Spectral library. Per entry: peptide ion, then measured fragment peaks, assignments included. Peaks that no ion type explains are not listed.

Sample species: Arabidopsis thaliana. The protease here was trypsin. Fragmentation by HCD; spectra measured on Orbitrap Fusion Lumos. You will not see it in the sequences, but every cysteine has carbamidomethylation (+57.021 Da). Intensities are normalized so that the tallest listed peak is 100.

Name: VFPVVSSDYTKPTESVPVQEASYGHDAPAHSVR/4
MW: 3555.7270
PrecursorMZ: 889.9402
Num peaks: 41
169.133 96 internal-PV-CO
175.118 27 y1
197.128 98 internal-PV
219.149 68 a2
230.150 19 internal-TK
247.144 32 b2
296.197 33 internal-PVV
325.188 16 internal-PVQ
344.196 12 b3
361.220 15 y3
415.184 13 internal-PTES
454.230 14 internal-PVQE
495.250 12 y9(2+)
514.252 12 internal-PTESV
585.289 14 internal-PVVSSD
605.293 10 y11(2+)
607.630 12 y17(3+)
666.372 48 y6
684.325 11 y13(2+)
737.405 55 y7
804.364 20 y15-NH3(2+)
812.881 17 y15(2+)
821.413 10 y23(3+)
852.434 36 y8
862.419 11 y16(2+)
910.941 100 y17(2+)
989.490 22 y9
1003.989 13 y19(2+)
1005.809 18 y28(3+)
1038.835 24 y29(3+)
1046.516 37 y10
1104.216 12 y31(3+)
1104.544 35 y31(3+) M+1
1159.057 16 y22-NH3(2+)
1167.562 72 y22(2+)
1209.583 16 y11
1296.611 25 y12
1367.643 16 y13
1496.683 10 y14
1497.696 11 y14 M+1
1820.861 21 y17
How sure: 99%

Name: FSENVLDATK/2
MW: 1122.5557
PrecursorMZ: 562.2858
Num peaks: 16
120.080 100 immonium F
129.102 51 y1-H2O
130.086 14 y1-NH3
147.112 42 y1
207.112 49 a2
217.097 15 b2-H2O
235.107 20 b2
248.159 12 y2
319.197 15 y3
346.139 12 b3-H2O
434.225 25 y4
547.308 32 y5
646.378 21 y6
760.418 29 y7
889.464 29 y8
976.493 39 y9
How sure: 99%